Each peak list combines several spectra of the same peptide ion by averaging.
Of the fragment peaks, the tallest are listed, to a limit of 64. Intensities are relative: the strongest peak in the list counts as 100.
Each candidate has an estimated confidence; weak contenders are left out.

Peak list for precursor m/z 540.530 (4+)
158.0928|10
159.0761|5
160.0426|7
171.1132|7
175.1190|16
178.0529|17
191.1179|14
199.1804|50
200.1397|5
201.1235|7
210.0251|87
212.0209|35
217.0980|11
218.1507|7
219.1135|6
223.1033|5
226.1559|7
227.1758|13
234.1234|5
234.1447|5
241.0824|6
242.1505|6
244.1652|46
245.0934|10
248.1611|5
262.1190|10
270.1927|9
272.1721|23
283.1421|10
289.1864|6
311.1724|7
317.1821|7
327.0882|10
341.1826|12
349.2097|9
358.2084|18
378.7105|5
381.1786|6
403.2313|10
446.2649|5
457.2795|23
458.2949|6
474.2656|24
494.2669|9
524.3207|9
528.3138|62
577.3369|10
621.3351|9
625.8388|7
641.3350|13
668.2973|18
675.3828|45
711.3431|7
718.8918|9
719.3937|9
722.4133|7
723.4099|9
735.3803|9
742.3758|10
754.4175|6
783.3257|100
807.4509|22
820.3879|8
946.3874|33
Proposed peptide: LISADGKPVSPTEENFANAAK [highly likely, 90%]
Monoisotopic mass: 2158.0906 Da | Bonds covered: 7 of 20 | From protein: Phosphate-binding protein PstS (pstS, P0AG82) | Taxon: Escherichia coli
Annotated peaks:
158.0928|10 <unknown>
159.0761|5 <unknown>
160.0426|7 <unknown>
171.1132|7 <unknown>
175.1190|16 <unknown>
178.0529|17 <unknown>
191.1179|14 <unknown>
199.1804|50 <a2>
200.1397|5 <y2-H2O>
201.1235|7 <y2-NH3>
210.0251|87 <unknown>
212.0209|35 <unknown>
217.0980|11 <unknown>
218.1507|7 <y2>
219.1135|6 <unknown>
223.1033|5 <unknown>
226.1559|7 <unknown>
227.1758|13 <b2>
234.1234|5 <unknown>
234.1447|5 <unknown>
241.0824|6 <unknown>
242.1505|6 <unknown>
244.1652|46 <unknown>
245.0934|10 <unknown>
248.1611|5 <unknown>
262.1190|10 <unknown>
270.1927|9 <unknown>
272.1721|23 <unknown>
283.1421|10 <unknown>
289.1864|6 <y3>
311.1724|7 <y6++>
317.1821|7 <unknown>
327.0882|10 <unknown>
341.1826|12 <unknown>
349.2097|9 <unknown>
358.2084|18 <unknown>
378.7105|5 <unknown>
381.1786|6 <unknown>
403.2313|10 <y4>
446.2649|5 <unknown>
457.2795|23 <unknown>
458.2949|6 <unknown>
474.2656|24 <y5>
494.2669|9 <unknown>
524.3207|9 <unknown>
528.3138|62 <unknown>
577.3369|10 <unknown>
621.3351|9 <y6>
625.8388|7 <unknown>
641.3350|13 <unknown>
668.2973|18 <unknown>
675.3828|45 <unknown>
711.3431|7 <unknown>
718.8918|9 <unknown>
719.3937|9 <unknown>
722.4133|7 <unknown>
723.4099|9 <unknown>
735.3803|9 <y7>
742.3758|10 <unknown>
754.4175|6 <unknown>
783.3257|100 <unknown>
807.4509|22 <unknown>
820.3879|8 <unknown>
946.3874|33 <unknown>

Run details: Species sampled: Escherichia coli. The peptide ions were fragmented by HCD.